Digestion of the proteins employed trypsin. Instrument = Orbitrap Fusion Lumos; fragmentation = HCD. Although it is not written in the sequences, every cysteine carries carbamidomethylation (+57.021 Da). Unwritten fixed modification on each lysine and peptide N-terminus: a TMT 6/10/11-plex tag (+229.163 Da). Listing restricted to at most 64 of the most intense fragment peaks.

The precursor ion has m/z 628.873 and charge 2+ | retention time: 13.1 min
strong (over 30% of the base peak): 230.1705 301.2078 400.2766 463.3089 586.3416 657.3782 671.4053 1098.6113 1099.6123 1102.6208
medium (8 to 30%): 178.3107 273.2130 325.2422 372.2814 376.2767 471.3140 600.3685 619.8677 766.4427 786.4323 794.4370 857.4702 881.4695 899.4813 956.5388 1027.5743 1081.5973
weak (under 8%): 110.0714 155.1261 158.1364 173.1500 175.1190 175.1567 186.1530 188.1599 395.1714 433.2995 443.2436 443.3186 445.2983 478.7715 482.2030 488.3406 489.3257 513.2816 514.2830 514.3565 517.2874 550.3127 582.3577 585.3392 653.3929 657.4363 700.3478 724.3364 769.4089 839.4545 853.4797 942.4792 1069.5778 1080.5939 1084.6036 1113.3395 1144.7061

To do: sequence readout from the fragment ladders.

Precursor (2+) at m/z 628.873: neutral mass 1255.731 Da.

y ladder, read from the C-terminal end, beginning with water plus a proton (19.018):
y1 376.2767: +357.2589 = K(+229.16)
y2 463.3089: +87.0322 = S
y3 600.3685: +137.0596 = H
y4 671.4053: +71.0368 = A
y5 786.4323: +115.0270 = D
y6 857.4702: +71.0379 = A
y7 956.5388: +99.0686 = V
How far from the last y ion to MH+? 300.20 = A with the terminal +229.16

In the b series, reading runs from the N-terminus and begins at a proton (1.007):
b1 301.2078: +300.2005 = A with the terminal +229.16
b2 400.2766: +99.0688 = V
b3 471.3140: +71.0374 = A
b4 586.3416: +115.0276 = D
b5 657.3782: +71.0366 = A
b6 794.4370: +137.0588 = H
b7 881.4695: +87.0325 = S
The gap from the last b ion to the whole peptide (MH+, less water) is 357.26, which corresponds to K(+229.16)

Matched to AVADAHSK, 1255.729 Da calc.

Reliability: 99%
Annotated peaks:
* 376.2767 = y1+ +K
* 463.3089 = y2+ +S
* 600.3685 = y3+ +H
* 671.4053 = y4+ +A
* 786.4323 = y5+ +D
* 857.4702 = y6+ +A
* 956.5388 = y7+ +V
* 478.7715 = y7++
* 301.2078 = b1+ +A
* 400.2766 = b2+ +V
* 471.3140 = b3+ +A
* 586.3416 = b4+ +D
* 657.3782 = b5+ +A
* 794.4370 = b6+ +H
* 881.4695 = b7+ +S
* 445.2983 = y2-H2O+
* 582.3577 = y3-H2O+
* 653.3929 = y4-H2O+
* 769.4089 = y5-NH3+
* 839.4545 = y6-H2O+
* 273.2130 = a1+
* 372.2814 = a2+
* 443.3186 = a3+
* 766.4427 = a6+
* 853.4797 = a7+
* 619.8677 = p-H2O++
* 395.1714 = int. ADAH
* 110.0714 = H immonium
* 230.1705 = whole tag